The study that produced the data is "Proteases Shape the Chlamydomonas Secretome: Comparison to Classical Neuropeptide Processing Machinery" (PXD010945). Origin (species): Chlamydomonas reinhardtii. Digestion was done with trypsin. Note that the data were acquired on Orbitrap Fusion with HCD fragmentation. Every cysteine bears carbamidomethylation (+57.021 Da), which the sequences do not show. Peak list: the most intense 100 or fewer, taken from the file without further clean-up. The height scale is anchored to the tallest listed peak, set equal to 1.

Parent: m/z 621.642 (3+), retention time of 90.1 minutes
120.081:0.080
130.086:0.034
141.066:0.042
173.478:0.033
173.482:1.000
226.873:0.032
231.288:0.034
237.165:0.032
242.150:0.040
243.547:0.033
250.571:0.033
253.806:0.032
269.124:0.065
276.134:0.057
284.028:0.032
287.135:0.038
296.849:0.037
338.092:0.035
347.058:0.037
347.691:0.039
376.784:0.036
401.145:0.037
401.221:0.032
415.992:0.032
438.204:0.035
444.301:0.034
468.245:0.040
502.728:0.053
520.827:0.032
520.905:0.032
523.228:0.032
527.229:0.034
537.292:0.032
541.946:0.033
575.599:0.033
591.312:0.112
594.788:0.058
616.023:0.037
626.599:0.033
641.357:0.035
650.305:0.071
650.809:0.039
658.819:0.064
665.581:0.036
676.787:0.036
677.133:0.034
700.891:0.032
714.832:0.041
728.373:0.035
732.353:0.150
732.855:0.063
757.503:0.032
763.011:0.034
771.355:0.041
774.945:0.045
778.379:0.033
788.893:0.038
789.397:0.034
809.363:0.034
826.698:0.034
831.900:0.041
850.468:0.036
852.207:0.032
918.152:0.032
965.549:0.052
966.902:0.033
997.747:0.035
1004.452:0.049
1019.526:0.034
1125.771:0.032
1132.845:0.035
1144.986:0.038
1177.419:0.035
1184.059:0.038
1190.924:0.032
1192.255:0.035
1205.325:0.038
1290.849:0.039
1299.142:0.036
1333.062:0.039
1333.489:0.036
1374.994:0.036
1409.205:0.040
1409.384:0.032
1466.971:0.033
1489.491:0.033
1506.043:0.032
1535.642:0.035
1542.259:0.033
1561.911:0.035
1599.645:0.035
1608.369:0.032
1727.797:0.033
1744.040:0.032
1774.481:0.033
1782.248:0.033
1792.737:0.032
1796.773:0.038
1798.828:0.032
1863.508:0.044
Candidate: GTQLFQAIM[Oxidation]EHPAFEK (prob. 0.90)
Elemental formula: C84H127N21O25S
Theoretical neutral mass: 1861.9033 Da
Share of listed intensity explained: 21%
Bonds covered: 7 of 15
Protein match: GUN4-like domain-containing protein (CHLRE_05g246800v5, A8I5N5)
Organism: Chlamydomonas reinhardtii
Precursor neutral mass: 1861.904 Da
Stretches of unproven order: G1-Q3, A7-I8, M9-E10, P12-K16
Peak annotations: imm. F = 120.081, y1-NH3 = 130.086, b2-H2O = 141.066, b3-H2O = 269.124, b3 = 287.135, y8++ = 502.728, y5 = 591.312, y10++ = 594.788, y11-NH3++ = 650.305, y11-NH3++ 13C = 650.809, y11++ = 658.819, y6 = 728.373, y12++ = 732.353, y12++ 13C = 732.855, y13++ = 788.893, y13++ 13C = 789.397, y8 = 1004.452